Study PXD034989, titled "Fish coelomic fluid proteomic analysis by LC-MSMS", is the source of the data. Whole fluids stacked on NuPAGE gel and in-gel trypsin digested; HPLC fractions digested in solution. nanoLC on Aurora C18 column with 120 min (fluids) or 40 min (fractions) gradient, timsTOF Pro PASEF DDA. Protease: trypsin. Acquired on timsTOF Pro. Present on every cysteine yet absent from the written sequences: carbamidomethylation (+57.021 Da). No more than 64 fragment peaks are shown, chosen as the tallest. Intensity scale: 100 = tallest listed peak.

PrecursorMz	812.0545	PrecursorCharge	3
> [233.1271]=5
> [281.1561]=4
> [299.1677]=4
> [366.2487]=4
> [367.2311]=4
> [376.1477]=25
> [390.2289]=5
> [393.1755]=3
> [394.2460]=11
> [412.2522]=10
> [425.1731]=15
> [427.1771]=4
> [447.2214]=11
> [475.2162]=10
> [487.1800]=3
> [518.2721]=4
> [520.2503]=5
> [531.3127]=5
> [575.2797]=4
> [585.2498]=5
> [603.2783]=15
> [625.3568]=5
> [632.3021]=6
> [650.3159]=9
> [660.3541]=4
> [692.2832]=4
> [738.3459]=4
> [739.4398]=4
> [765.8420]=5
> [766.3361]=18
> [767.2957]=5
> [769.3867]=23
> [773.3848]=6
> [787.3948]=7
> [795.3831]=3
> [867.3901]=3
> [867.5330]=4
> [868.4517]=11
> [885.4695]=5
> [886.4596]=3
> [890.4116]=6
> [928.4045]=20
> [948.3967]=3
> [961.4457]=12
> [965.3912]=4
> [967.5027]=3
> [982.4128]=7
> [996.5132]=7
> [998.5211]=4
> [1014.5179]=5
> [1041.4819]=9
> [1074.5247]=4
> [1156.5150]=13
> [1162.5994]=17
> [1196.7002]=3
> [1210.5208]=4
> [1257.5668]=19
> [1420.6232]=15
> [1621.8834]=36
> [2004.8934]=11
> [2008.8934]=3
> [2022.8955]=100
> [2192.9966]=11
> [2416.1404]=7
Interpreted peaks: 2022.8955 (y(16)), 376.1477 (internal PYD), 769.3867 (b(7)-H2O), 928.4045 (y(7)), 1257.5668 (y(10)), 766.3361 (y(12)-NH3^2), 1420.6232 (y(11)), 603.2783 (internal PYDVQ), 1156.5150 (y(9)), 868.4517 (b(8)-H2O), 2192.9966 (y(18)), 394.2460 (b(4)-H2O), 2004.8934 (y(16)-H2O), 475.2162 (internal PYDV), 412.2522 (b(4)), 650.3159 (y(5)), 1041.4819 (y(8)), 787.3948 (b(7)), 996.5132 (b(9)-H2O), 632.3021 (y(5)-H2O), 1014.5179 (b(9)), 390.2289 (y(3)), 765.8420 (y(12)-H2O^2), 281.1561 (b(3)-H2O), 299.1677 (b(3)), 886.4596 (b(8)), 393.1755 (internal QYT)
Candidates, best first: {"QIGIPYDVQYTDIDYMEDKK": "99%"}
Mass error: +0.3 ppm
Share of listed intensity explained: 62%
Backbone bonds with an ion: 12 of 19
Order taken from the database: Q1-I2, P5-D7, D14-Y15, M16-E17, D18-K20